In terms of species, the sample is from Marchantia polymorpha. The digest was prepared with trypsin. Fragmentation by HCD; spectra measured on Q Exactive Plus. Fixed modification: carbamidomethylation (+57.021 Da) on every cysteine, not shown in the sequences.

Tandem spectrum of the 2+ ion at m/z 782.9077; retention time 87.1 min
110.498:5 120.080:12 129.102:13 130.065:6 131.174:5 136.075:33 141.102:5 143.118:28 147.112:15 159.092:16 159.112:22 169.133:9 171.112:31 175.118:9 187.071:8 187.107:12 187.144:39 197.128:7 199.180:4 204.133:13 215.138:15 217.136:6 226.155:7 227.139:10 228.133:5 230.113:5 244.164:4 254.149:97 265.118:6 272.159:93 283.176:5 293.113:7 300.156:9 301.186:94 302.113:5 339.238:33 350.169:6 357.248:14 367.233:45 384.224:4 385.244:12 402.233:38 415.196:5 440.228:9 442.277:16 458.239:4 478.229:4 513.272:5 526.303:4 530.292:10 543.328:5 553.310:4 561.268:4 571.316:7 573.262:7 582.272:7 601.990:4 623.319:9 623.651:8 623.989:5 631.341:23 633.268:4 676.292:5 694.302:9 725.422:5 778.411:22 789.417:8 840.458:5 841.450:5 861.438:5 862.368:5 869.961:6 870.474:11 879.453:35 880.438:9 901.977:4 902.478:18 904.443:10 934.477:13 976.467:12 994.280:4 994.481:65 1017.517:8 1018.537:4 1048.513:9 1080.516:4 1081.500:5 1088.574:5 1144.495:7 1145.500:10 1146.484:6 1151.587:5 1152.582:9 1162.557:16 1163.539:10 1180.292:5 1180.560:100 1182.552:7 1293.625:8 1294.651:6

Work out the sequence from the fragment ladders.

The precursor's neutral mass is 1563.801 Da, given m/z 782.9077 and charge 2+.

y series from the C-terminal end, starting value H2O + H+ (19.018):
y1 147.112: +128.094 = K
y2 204.133: +57.021 = G
y3 301.186: +97.053 = P
y4 402.233: +101.047 = T
y5 530.292: +128.059 = Q
y6 631.341: +101.049 = T
y7 778.411: +147.070 = F
y8 879.453: +101.042 = T
y9 994.481: +115.028 = D
y10 1180.560: +186.079 = W
Delta (MH+ - last y): 384.25 = an unresolved gap

Start at 1.007 (a proton) and follow the b series from the N-terminus:
b2 171.112: +170.105 = maybe A + V, or G + L/I; order not shown
b3 272.159: +101.047 = T
b4 385.244: +113.085 = L/I
b5 571.316: +186.072 = W

Partial sequence: (170.105 Da)TLWDTFTQTPGK. L = Leu or Ile.

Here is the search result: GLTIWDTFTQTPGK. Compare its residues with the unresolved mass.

170.105 = GL (calculated 170.106)
Total: 1563.793 Da calculated, 1563.801 Da from the precursor.

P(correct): 99%
Fragment ions: 120.080 is imm F, 129.102 is y1-18, 143.118 is a2, 147.112 is y1, 159.092 is imm W, 171.112 is b2, 187.107 is y2-17, 187.144 is internal-LT-28, 197.128 is internal-LT-18, 204.133 is y2, 215.138 is internal-LT, 230.113 is internal-TQ, 244.164 is a3, 254.149 is b3-18, 272.159 is b3, 283.176 is y3-18, 301.186 is y3, 302.113 is internal-WD, 350.169 is internal-TFT, 357.248 is a4, 367.233 is b4-18, 384.224 is y4-18, 385.244 is b4, 402.233 is y4, 415.196 is internal-IWD, 440.228 is y8^2+, 478.229 is internal-TFTQ, 530.292 is y5, 543.328 is a5, 553.310 is b5-18, 571.316 is b5, 582.272 is y10-17^2+, 631.341 is y6, 778.411 is y7, 861.438 is y8-18, 879.453 is y8, 976.467 is y9-18, 994.481 is y9, 1162.557 is y10-18, 1163.539 is y10-17, 1180.560 is y10